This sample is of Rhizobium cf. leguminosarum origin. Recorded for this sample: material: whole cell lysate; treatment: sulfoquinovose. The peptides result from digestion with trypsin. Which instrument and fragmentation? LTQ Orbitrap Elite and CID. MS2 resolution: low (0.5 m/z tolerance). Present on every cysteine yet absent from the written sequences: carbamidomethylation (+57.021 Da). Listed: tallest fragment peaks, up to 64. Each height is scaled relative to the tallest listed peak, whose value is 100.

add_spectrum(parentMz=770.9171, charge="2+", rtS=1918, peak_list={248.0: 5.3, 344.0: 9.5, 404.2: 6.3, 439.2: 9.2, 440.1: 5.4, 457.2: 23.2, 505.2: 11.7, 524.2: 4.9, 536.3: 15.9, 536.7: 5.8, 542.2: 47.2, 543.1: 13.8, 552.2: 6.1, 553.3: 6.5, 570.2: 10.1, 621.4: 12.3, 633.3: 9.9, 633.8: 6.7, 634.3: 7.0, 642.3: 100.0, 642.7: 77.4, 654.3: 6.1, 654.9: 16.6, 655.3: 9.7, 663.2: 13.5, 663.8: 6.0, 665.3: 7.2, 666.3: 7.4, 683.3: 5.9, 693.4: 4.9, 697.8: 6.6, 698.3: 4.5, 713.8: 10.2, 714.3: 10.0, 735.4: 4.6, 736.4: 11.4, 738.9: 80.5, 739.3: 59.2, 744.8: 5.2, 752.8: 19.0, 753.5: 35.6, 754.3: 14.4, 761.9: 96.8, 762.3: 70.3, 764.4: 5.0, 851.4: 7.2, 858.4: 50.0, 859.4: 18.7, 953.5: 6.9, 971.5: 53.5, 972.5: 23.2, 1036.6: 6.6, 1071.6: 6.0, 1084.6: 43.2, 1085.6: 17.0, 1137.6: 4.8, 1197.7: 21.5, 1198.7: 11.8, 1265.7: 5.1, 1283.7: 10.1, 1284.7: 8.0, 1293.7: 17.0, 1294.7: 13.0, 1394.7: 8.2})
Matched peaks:
m/z 404.2: y4
m/z 505.2: y5
m/z 858.4: y8
m/z 971.5: y9
m/z 1084.6: y10
m/z 1197.7: y11
m/z 663.2: y12^2
m/z 713.8: y13^2
m/z 344.0: b3
m/z 457.2: b4
m/z 570.2: b5
m/z 683.3: b6
m/z 1036.6: b9
m/z 1137.6: b10
m/z 1293.7: b12
m/z 1394.7: b13
m/z 953.5: y9-18
m/z 654.3: y12-18^2
m/z 439.2: b4-18
m/z 552.2: b5-18
m/z 553.3: b5-17
m/z 665.3: b6-18
m/z 666.3: b6-17
m/z 655.3: a6
m/z 1265.7: a12
m/z 761.9: precursor-18^2
m/z 859.4: y8 M+1
m/z 972.5: y9 M+1
m/z 1085.6: y10 M+1
m/z 1198.7: y11 M+1
m/z 1294.7: b12 M+1
Peptide candidates:
- NTQLILSHETGVTK - 0.99
Elemental formula: C66H113N19O23 | Mass error: -3.9 ppm | Backbone bonds with an ion: 10 of 13 | Precursor neutral mass: 1539.820 Da